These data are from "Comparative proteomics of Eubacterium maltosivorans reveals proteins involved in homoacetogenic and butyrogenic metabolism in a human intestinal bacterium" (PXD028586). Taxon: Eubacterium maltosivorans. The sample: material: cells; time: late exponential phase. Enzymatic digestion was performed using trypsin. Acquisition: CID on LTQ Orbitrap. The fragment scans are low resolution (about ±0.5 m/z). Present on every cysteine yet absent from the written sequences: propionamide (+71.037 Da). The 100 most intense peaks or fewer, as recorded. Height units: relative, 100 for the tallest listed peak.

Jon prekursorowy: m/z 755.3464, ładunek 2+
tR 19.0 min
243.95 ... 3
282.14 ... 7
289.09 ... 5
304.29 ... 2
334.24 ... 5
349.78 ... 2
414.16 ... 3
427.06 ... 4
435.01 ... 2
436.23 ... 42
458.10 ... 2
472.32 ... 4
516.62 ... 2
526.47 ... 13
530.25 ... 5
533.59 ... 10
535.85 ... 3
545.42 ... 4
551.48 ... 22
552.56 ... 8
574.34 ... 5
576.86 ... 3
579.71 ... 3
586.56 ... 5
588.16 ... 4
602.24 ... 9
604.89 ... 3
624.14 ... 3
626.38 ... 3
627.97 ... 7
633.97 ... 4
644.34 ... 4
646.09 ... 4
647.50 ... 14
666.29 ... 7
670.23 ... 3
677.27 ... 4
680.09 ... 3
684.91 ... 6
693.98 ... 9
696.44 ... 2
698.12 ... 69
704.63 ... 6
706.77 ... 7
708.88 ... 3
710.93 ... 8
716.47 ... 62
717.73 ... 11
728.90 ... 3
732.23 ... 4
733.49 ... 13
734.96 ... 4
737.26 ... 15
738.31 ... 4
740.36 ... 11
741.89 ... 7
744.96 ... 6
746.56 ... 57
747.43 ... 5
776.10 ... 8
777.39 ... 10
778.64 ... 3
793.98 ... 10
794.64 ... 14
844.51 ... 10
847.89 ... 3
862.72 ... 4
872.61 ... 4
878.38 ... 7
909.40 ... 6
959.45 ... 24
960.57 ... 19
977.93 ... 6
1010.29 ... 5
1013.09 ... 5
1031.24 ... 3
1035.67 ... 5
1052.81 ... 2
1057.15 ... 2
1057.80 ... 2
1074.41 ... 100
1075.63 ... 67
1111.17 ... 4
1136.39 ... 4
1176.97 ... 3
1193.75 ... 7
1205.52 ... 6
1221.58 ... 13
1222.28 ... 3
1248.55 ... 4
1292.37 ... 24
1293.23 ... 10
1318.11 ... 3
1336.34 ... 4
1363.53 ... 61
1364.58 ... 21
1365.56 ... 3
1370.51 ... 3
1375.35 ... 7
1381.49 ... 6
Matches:
1) DVTREDQDDFAAK (0.99)
Mods: none; Chemical formula: C62H96N18O26; Precursor error: +2.6 ppm; Explained intensity: 56%; Bond coverage: 10 of 12; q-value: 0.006; From protein: Acetyl-CoA acetyltransferase (CPZ25_015195, A0A4V1GMA6); Organism: Eubacterium maltosivorans
What each peak is: 1074.41 = b9+ | 698.12 = y12++ | 716.47 = b6+ | 1363.53 = b12+ | 746.56 = parent-H2O++ | 436.23 = y4+ | 959.45 = b8+ | 1292.37 = b11+ | 551.48 = y5+ | 1364.58 = b12+ isotope | 960.57 = b8+ isotope | 794.64 = y7+ | 1221.58 = b10+ | 777.39 = y7-NH3+ | 844.51 = b7+ | 1293.23 = b11+ isotope | 552.56 = y5+ isotope | 666.29 = y6+ | 909.40 = y8+ | 289.09 = y3+ | 472.32 = b4+